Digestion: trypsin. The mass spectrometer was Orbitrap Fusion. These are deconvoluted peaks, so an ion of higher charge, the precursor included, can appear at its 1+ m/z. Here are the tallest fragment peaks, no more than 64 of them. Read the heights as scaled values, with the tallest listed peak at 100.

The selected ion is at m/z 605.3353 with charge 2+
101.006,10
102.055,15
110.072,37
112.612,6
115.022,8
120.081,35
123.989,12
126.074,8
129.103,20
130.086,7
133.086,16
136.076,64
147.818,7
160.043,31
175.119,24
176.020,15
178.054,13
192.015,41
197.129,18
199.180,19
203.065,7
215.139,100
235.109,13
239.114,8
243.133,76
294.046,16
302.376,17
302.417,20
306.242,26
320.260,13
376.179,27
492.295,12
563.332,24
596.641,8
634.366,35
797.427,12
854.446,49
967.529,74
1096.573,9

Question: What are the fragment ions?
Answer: {"215.139": "a2", "243.133": "b2", "967.529": "y9", "136.076": "imm. Y", "854.446": "y8", "120.081": "imm. F", "634.366": "y6", "563.332": "y5", "175.119": "y1", "102.055": "imm. E", "235.109": "internal-YA", "492.295": "y4", "797.427": "y7", "1096.573": "y10"}

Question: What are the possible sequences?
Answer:
- LELGYAAGLFR (prob. 0.99)